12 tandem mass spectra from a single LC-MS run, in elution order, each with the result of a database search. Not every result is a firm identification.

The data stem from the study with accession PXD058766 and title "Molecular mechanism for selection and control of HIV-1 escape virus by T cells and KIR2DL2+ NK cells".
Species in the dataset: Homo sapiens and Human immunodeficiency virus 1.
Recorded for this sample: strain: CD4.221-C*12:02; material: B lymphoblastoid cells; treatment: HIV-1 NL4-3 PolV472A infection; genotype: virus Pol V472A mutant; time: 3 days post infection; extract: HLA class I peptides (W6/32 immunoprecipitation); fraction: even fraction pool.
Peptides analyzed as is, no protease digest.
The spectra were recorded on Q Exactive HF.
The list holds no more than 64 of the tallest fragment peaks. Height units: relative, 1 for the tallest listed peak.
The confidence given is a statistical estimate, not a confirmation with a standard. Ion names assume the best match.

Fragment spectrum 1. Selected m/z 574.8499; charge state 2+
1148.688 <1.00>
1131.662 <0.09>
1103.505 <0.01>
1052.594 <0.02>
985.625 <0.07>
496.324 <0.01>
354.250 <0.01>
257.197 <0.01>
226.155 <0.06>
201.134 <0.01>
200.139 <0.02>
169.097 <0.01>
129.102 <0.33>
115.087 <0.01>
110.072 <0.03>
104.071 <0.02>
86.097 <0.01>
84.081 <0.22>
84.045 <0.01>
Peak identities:
m/z 84.05: immonium Q-17
m/z 84.08: immonium K-17
m/z 86.10: immonium L/I
m/z 226.16: b4-17(2+)
m/z 1148.69: prec
Peptide candidates:
#1 VVIRQRKSY (0.60)

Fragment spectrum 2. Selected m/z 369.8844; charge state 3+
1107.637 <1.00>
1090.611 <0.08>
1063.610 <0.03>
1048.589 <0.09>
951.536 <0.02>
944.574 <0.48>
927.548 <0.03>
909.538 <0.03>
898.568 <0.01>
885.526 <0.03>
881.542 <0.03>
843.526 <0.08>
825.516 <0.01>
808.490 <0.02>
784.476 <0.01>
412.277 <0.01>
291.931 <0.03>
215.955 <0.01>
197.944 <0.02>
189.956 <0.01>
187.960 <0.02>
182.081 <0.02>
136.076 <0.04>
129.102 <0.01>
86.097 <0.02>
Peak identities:
m/z 86.10: immonium L/I
m/z 136.08: immonium Y
m/z 182.08: y1
m/z 412.28: b3
m/z 808.49: b7-17
m/z 825.52: b7
m/z 909.54: b8-17
m/z 951.54: y8
m/z 1107.64: prec
Peptide candidates:
#1 RVRGSIRTY (0.90)
PTMs: none

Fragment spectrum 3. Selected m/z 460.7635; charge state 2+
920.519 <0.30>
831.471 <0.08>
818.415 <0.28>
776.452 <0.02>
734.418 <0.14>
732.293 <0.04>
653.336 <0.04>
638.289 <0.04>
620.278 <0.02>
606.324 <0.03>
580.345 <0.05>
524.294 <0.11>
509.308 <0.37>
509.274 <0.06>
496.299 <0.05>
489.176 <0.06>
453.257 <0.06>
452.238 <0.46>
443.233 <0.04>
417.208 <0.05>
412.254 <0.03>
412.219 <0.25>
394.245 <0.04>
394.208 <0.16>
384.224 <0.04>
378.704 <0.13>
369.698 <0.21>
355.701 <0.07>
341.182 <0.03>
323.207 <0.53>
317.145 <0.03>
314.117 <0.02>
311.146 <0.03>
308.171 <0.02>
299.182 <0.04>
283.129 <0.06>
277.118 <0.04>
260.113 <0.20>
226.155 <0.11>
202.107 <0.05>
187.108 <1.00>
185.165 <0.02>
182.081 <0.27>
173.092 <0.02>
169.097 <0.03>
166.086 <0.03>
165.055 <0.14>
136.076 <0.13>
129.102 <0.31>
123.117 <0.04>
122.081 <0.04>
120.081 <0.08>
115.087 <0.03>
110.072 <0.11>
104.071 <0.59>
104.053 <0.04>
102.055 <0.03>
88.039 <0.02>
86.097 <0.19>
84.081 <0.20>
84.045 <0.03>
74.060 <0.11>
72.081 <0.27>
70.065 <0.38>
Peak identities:
m/z 70.07: immonium P
m/z 74.06: immonium T
m/z 84.05: a1
m/z 84.08: immonium K-17
m/z 169.10: y2-18
m/z 187.11: y2
m/z 323.21: PPK internal
m/z 341.18: b3
m/z 384.22: a4
m/z 394.21: b4-18
m/z 394.25: y4-18
m/z 412.22: b4
m/z 412.25: y4
m/z 509.27: b5
m/z 509.31: y5
m/z 580.35: y6
m/z 606.32: b6
m/z 734.42: b7
m/z 831.47: b8
m/z 920.52: prec
Peptide candidates:
#1 (-17.03)-QTKAPPKPA (0.99)
PTMs: cyclisation to pyroglutamate on the N-terminus

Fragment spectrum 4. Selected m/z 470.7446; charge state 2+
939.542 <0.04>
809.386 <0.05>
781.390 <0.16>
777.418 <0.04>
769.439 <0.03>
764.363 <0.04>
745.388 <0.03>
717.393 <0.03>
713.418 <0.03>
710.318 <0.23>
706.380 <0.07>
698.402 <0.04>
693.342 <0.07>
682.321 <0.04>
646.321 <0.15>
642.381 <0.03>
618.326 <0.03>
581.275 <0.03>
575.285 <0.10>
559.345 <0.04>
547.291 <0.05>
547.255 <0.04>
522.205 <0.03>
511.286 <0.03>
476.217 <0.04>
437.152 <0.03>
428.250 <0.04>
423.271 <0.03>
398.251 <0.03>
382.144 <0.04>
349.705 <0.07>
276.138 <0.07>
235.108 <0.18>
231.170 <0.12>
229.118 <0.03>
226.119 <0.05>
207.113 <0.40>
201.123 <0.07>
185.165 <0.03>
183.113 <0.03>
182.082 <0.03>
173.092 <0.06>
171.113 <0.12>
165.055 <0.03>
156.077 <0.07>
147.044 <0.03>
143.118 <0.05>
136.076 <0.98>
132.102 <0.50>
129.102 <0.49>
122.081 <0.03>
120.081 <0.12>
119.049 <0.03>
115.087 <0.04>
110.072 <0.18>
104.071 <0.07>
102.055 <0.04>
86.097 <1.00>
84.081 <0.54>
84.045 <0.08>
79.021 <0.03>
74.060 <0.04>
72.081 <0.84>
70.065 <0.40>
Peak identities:
m/z 72.08: immonium V
m/z 84.05: immonium E-18
m/z 84.08: immonium K-17
m/z 86.10: immonium L/I
m/z 102.06: immonium E
m/z 132.10: y1
m/z 136.08: immonium Y
m/z 201.12: EV-28 internal
m/z 207.11: a2
m/z 229.12: EV internal
m/z 231.17: y2
m/z 235.11: b2
m/z 276.14: M(+15.99)K internal
m/z 382.14: b3
m/z 428.25: KAEV internal
m/z 476.22: M(+15.99)KAE internal
m/z 559.35: y5
m/z 581.28: b5
m/z 642.38: y6-64
m/z 646.32: b6-64
m/z 682.32: a6
m/z 706.38: y6
m/z 710.32: b6
m/z 713.42: y7-64
m/z 745.39: b7-64
m/z 777.42: y7
m/z 781.39: a7
m/z 809.39: b7
Peptide candidates:
#1 YAM(+15.99)KAEVL (0.99)
PTMs: oxidation on M3

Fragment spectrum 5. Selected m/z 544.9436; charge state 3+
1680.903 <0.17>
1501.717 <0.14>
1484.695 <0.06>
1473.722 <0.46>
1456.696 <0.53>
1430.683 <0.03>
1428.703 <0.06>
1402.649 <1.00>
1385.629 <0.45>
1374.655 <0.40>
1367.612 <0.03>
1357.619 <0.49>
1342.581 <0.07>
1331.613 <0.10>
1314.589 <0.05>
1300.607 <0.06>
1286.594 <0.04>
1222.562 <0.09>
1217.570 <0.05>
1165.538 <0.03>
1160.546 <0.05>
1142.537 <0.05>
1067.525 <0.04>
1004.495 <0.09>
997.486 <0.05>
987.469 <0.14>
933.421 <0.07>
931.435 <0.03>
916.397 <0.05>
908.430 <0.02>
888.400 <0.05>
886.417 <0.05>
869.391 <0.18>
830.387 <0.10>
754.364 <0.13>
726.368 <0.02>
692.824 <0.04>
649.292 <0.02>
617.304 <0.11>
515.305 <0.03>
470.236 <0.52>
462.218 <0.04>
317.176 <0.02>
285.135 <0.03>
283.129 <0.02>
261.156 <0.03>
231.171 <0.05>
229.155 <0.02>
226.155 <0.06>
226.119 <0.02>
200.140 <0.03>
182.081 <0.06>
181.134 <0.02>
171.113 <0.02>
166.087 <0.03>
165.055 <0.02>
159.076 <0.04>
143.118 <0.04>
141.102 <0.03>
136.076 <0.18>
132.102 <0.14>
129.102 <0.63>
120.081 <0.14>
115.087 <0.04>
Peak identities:
m/z 120.08: immonium F
m/z 132.10: y1
m/z 136.08: immonium Y
m/z 143.12: AV-28 internal
m/z 171.11: AV internal
m/z 231.17: y2
m/z 285.14: FH internal
m/z 470.24: b4
m/z 617.30: b5
m/z 692.82: b12-18(2+)
m/z 726.37: a6
m/z 754.36: b6
m/z 869.39: b7
m/z 997.49: b8
m/z 1142.54: b9-18
m/z 1160.55: b9
m/z 1217.57: b10
m/z 1314.59: b11-17
m/z 1331.61: b11
m/z 1374.66: a12
m/z 1385.63: b12-17
m/z 1402.65: b12
m/z 1473.72: a13
m/z 1484.70: b13-17
m/z 1501.72: b13
Peptide candidates:
#1 RTPDFHDKYGNAVL (0.99)
PTMs: none

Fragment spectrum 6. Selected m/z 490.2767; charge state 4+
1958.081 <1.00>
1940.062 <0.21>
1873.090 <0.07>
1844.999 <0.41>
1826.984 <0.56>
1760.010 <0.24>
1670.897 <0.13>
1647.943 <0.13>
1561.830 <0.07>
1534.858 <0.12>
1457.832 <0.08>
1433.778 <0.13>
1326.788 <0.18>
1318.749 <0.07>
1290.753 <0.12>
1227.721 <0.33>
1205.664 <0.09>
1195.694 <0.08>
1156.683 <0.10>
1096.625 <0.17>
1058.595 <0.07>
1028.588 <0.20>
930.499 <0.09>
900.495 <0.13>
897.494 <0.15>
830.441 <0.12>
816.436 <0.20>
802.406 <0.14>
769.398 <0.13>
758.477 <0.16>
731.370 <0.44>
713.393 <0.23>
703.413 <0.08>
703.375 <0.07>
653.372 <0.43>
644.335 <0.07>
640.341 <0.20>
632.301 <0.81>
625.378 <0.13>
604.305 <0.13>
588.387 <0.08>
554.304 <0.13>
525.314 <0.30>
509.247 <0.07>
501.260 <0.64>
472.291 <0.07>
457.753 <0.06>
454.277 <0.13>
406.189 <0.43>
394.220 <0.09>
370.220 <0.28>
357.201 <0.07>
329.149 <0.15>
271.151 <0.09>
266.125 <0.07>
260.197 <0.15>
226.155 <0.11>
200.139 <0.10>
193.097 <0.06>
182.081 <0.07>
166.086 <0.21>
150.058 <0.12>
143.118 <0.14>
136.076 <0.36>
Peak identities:
m/z 200.14: AK internal
m/z 260.20: y2
m/z 266.13: AGH internal
m/z 271.15: b2
m/z 370.22: b3
m/z 394.22: AGHK internal
m/z 454.28: y4
m/z 501.26: b4
m/z 525.31: y5
m/z 604.31: a5
m/z 632.30: b5
m/z 640.34: y6
m/z 703.38: a6
m/z 731.37: b6
m/z 802.41: b7
m/z 900.50: y8
m/z 930.50: b8
m/z 1028.59: y9
m/z 1058.60: b9
m/z 1156.68: y10
m/z 1205.66: b10
m/z 1227.72: y11
m/z 1290.75: a11
m/z 1318.75: b11
m/z 1326.79: y12
m/z 1433.78: b12
m/z 1457.83: y13
m/z 1561.83: b14
m/z 1670.90: y15-17
m/z 1826.98: b16
m/z 1958.08: prec
Peptide candidates:
#1 NRVMMVAKKFLDAGHKL (0.99)
PTMs: none

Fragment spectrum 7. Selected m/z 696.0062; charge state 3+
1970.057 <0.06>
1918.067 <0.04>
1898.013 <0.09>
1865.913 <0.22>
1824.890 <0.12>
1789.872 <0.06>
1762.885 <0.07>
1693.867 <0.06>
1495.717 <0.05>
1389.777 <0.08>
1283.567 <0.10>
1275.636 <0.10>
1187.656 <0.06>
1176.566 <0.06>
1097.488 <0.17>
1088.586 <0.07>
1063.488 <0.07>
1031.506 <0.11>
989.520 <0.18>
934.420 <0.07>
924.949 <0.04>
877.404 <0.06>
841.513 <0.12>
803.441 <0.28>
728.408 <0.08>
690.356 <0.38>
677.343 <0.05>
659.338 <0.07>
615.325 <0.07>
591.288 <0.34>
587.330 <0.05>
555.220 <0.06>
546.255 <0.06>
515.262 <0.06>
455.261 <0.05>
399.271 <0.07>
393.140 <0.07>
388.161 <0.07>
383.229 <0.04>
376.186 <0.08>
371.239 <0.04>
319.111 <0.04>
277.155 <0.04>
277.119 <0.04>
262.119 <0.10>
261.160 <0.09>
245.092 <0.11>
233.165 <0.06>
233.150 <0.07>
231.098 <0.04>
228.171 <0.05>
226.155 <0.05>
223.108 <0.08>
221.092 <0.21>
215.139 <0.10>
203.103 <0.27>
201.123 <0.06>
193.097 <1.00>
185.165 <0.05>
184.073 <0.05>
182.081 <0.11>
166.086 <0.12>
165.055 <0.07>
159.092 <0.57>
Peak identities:
m/z 159.09: immonium W
m/z 193.10: a2
m/z 221.09: b2
m/z 228.17: VK internal
m/z 262.12: y2
m/z 388.16: NSW internal
m/z 393.14: b4
m/z 591.29: y5
m/z 690.36: y6
m/z 803.44: y7
m/z 924.95: y16-17(2+)
m/z 934.42: b9
m/z 989.52: y8
m/z 1097.49: b10
m/z 1283.57: b11
m/z 1495.72: b13
m/z 1693.87: y14
m/z 1824.89: b16
m/z 1865.91: y16
Peptide candidates:
#1 GYGDLNGKEYWLVKNSWG (0.90)
PTMs: none

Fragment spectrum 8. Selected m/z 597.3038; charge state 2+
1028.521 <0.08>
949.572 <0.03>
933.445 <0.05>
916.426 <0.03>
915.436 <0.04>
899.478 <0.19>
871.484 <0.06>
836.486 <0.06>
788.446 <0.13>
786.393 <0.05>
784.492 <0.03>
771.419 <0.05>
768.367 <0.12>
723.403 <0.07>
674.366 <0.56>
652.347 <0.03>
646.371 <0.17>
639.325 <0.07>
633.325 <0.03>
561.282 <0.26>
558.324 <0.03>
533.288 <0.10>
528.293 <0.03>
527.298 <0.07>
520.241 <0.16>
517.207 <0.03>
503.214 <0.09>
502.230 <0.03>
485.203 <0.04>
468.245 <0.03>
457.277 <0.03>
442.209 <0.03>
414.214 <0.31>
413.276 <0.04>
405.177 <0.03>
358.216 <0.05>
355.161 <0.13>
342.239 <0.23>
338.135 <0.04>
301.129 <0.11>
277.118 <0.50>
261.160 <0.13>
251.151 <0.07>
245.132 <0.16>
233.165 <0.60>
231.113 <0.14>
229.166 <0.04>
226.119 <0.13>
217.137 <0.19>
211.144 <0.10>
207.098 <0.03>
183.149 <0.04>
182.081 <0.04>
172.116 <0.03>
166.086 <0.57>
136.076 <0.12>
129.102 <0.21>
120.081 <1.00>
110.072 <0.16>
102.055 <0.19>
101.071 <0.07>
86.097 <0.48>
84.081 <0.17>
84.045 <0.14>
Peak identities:
m/z 84.05: immonium E-18
m/z 86.10: immonium L/I
m/z 101.07: immonium Q
m/z 102.06: immonium E
m/z 110.07: immonium H
m/z 120.08: immonium F
m/z 136.08: immonium Y
m/z 166.09: y1
m/z 183.15: LP-28 internal
m/z 211.14: LP internal
m/z 226.12: PQ internal
m/z 233.17: a2
m/z 251.15: HL internal
m/z 261.16: b2
m/z 277.12: y2-18
m/z 301.13: YH internal
m/z 355.16: PQE internal
m/z 405.18: y3-18
m/z 414.21: IYH internal
m/z 468.25: LPQE internal
m/z 502.23: y4-18
m/z 503.21: y4-17
m/z 520.24: y4
m/z 527.30: IYHL internal
m/z 533.29: a4
m/z 561.28: b4
m/z 633.33: y5
m/z 646.37: a5
m/z 674.37: b5
m/z 771.42: b6
m/z 871.48: a7
m/z 899.48: b7
m/z 915.44: y7-18
m/z 916.43: y7-17
m/z 933.45: y7
m/z 1028.52: b8
Peptide candidates:
#1 FIYHLPQEF (0.99)
PTMs: none

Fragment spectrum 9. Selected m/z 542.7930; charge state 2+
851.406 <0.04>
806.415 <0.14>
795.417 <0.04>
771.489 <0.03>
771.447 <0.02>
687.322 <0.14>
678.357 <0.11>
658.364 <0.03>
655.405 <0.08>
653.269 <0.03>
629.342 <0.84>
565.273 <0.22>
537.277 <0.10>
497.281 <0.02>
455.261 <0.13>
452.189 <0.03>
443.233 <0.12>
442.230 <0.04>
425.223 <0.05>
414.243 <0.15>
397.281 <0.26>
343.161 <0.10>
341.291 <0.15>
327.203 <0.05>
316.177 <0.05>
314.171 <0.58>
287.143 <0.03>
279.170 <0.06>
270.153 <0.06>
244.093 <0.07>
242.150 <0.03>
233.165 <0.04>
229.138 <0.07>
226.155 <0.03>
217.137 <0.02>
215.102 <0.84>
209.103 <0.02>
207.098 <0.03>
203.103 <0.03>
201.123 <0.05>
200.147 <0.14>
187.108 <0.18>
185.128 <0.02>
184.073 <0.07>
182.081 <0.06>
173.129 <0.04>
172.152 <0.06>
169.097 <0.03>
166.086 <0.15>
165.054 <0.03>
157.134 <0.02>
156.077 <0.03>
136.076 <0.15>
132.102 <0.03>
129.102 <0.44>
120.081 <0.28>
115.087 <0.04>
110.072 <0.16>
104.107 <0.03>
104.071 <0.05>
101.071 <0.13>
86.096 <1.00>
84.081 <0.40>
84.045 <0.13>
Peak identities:
m/z 84.05: immonium E-18
m/z 86.10: immonium L/I
m/z 101.07: immonium Q
m/z 110.07: immonium H
m/z 120.08: immonium F
m/z 166.09: y1
m/z 209.10: b2
m/z 279.17: y2
m/z 452.19: b4
m/z 537.28: a5
m/z 565.27: b5
m/z 678.36: b6
m/z 806.42: b7
Peptide candidates:
#1 HAENILQIF (0.98)
PTMs: none

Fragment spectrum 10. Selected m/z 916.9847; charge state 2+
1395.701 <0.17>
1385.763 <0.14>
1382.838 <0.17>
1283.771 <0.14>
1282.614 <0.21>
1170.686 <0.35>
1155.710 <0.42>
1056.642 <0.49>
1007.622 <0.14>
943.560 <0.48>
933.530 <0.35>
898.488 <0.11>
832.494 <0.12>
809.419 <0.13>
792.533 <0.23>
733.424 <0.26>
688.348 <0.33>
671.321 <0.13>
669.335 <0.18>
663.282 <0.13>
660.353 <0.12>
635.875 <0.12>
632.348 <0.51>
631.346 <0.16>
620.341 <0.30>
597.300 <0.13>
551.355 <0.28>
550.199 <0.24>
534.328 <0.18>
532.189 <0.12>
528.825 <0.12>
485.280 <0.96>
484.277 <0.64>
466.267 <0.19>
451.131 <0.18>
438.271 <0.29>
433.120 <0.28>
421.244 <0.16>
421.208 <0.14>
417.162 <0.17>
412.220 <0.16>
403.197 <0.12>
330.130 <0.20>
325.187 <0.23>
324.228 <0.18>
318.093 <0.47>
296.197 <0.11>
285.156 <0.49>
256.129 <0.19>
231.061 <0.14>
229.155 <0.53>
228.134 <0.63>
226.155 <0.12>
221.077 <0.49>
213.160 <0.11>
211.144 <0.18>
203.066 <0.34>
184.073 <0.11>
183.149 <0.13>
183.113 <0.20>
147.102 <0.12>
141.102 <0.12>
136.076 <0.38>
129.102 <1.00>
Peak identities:
m/z 136.08: immonium Y
m/z 203.07: y2-18
m/z 221.08: y2
m/z 228.13: b2
m/z 318.09: y3-18
m/z 324.23: PLI internal
m/z 325.19: b3
m/z 330.13: VDD internal
m/z 417.16: VDDS internal
m/z 421.24: b4-17
m/z 433.12: y4-18
m/z 438.27: b4
m/z 451.13: y4
m/z 532.19: y5-18
m/z 534.33: b5-17
m/z 550.20: y5
m/z 551.36: b5
m/z 663.28: y6
m/z 792.53: b7
m/z 1007.62: b10
m/z 1170.69: b11
m/z 1282.61: y12
m/z 1283.77: b12
m/z 1382.84: b13
m/z 1395.70: y13
Peptide candidates:
#1 LNPLIKLSGAYLVDDSD (0.99)
PTMs: none

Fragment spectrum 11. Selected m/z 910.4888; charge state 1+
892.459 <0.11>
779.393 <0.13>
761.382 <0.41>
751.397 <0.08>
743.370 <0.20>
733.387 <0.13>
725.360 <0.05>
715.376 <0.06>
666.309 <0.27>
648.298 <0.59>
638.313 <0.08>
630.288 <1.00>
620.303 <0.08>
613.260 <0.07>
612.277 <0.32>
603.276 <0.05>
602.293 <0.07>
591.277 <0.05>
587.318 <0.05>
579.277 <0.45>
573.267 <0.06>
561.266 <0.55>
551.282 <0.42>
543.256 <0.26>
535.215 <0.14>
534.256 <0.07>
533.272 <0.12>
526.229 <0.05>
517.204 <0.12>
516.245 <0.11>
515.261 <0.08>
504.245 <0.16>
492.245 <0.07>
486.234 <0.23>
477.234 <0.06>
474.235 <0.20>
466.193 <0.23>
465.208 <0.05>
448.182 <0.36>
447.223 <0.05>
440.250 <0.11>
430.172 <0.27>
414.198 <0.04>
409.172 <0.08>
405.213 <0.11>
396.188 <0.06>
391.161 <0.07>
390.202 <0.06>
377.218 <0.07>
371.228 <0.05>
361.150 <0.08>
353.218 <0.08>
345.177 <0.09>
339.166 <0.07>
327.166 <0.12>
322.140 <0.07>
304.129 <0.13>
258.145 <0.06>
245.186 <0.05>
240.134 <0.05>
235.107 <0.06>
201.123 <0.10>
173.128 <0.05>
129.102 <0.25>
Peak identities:
m/z 240.13: SGI-18 internal
m/z 245.19: y2
m/z 258.15: SGI internal
m/z 322.14: b3
m/z 345.18: SGIS internal
m/z 371.23: GISI internal
m/z 391.16: b4-18
m/z 405.21: FSGI internal
m/z 409.17: b4
m/z 448.18: b5-18
m/z 466.19: b5
m/z 551.28: a6
m/z 561.27: b6-18
m/z 579.28: b6
m/z 638.31: a7
m/z 648.30: b7-18
m/z 666.31: b7
m/z 751.40: a8
m/z 761.38: b8-18
m/z 779.39: b8
Peptide candidates:
#1 SSFSGISIL (0.85)
#2 GYTSGLSLL (0.15)
PTMs: none

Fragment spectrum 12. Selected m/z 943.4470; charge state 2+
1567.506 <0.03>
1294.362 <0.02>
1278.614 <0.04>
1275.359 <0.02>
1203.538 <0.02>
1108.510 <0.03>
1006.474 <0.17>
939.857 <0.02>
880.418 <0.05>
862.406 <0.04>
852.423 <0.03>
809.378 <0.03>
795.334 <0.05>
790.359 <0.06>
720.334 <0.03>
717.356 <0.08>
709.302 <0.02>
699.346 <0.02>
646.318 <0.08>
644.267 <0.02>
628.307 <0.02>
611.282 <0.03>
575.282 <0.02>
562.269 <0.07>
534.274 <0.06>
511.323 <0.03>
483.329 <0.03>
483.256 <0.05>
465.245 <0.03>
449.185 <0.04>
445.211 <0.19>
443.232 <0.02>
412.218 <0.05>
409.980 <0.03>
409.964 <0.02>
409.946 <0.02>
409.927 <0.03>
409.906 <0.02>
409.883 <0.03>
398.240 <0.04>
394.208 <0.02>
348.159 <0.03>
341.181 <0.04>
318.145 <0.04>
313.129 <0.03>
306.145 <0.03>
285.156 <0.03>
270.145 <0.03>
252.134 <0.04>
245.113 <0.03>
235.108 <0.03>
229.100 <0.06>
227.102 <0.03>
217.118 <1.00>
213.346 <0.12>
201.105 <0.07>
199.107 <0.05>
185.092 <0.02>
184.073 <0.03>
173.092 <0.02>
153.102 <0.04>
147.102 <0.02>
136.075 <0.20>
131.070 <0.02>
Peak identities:
m/z 136.08: immonium Y
m/z 173.09: AT internal
m/z 199.11: y2-18
m/z 201.11: PM-28 internal
m/z 217.12: y2
m/z 229.10: PM internal
m/z 235.11: b2
m/z 252.13: PAT-18 internal
m/z 270.15: PAT internal
m/z 318.15: GYP internal
m/z 341.18: PATA internal
m/z 348.16: y3
m/z 412.22: PATAA internal
m/z 445.21: y4
m/z 449.19: GYPM internal
m/z 483.26: PATAAA internal
m/z 562.27: PMIGY internal
m/z 720.33: b7-18
m/z 809.38: b8
m/z 852.42: a9
m/z 862.41: b9-18
m/z 880.42: b9
m/z 1006.47: y9
m/z 1108.51: b11
m/z 1278.61: b13
Peptide candidates:
#1 YAYPATAAAPMIGYPMPT (0.90)
PTMs: none